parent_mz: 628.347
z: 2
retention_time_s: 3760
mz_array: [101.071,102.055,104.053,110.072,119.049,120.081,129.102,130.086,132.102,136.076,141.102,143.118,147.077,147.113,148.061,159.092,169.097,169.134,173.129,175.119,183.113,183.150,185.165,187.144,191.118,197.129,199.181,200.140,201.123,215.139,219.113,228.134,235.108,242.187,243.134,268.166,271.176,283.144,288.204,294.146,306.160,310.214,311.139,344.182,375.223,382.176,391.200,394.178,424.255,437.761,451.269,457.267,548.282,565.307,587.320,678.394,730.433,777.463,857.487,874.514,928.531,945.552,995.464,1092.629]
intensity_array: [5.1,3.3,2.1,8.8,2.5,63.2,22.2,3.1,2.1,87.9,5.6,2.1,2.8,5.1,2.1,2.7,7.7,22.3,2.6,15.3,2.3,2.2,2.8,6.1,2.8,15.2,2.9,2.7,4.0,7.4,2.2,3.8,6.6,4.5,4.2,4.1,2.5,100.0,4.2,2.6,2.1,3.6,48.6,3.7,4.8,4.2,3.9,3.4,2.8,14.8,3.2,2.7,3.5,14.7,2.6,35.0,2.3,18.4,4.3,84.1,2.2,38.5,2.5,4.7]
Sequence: YFAPVLNYLR (almost certain)
Formula: C62H90N14O14; Theoretical neutral mass: 1254.6761 Da; Matched intensity: 82%; Bonds covered: 9 of 9; Protein: EG:196F3.2 protein (inc, O76889); Taxon: Drosophila melanogaster
Matched peaks: 120.08 -> Imm-F; 136.08 -> Imm-Y; 141.10 -> internal AP-CO; 169.10 -> internal AP; 169.13 -> internal PV-CO; 175.12 -> y1; 191.12 -> internal FA-CO; 197.13 -> internal PV; 200.14 -> internal LN-CO; 219.11 -> internal FA; 228.13 -> internal LN; 268.17 -> internal APV; 271.18 -> y2-NH3; 283.14 -> a2; 288.20 -> y2; 310.21 -> internal PVL; 311.14 -> b2; 382.18 -> b3; 391.20 -> internal LNY; 424.26 -> internal PVLN; 437.76 -> y7^2+; 451.27 -> y3; 548.28 -> y4-NH3; 565.31 -> y4; 587.32 -> internal PVLNY; 678.39 -> y5; 777.46 -> y6; 857.49 -> y7-NH3; 874.51 -> y7; 928.53 -> y8-NH3; 945.55 -> y8; 1092.63 -> y9

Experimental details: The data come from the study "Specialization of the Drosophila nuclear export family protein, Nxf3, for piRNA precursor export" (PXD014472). The sample comes from Drosophila melanogaster. The sample: strain: w1118; material: ovary; genotype: wild type (control); time: 3-5 days old; treatment: Nxf3 immunoprecipitation; extract: anti-Nxf3 immunoprecipitate, on-bead trypsin digest. The peptides come from proteins digested with trypsin. Fragmentation was carried out by HCD, with Q Exactive HF as the instrument.